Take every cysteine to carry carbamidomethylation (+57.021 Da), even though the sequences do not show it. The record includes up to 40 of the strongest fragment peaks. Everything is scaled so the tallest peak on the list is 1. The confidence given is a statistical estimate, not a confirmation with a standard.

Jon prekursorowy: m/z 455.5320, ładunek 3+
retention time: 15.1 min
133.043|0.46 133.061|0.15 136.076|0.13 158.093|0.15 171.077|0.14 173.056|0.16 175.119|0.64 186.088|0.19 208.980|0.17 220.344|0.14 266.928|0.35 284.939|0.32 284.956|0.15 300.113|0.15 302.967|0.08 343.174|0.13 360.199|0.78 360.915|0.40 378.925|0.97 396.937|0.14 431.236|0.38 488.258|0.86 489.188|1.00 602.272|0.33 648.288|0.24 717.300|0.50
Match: CRGDLDCGAGQR [99%]
PTMs: only the fixed ones
Calculated mass: 1363.5721 Da
Mass error: +1.5 ppm
Bond coverage: 7 of 11
Observed mass: 1363.574 Da
Annotated peaks: 133.043: a1 | 158.093: y1-NH3 | 173.056: GD internal | 175.119: y1 | 186.088: GQ internal | 300.113: b2-NH3 | 343.174: y3-NH3 | 360.199: y3 | 431.236: y4 | 488.258: y5 | 489.188: b4 | 602.272: b5 | 648.288: y6 | 717.300: b6

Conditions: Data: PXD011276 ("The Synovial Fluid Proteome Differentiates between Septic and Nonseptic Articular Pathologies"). Derived from Equus caballus. The sample: material: synovial fluid; health: healthy; collection: post mortem, abattoir; extract: ProteoMiner low-abundance protein enrichment, on-bead tryptic digest. Protein cleavage by trypsin. Analysis was carried out on Q Exactive.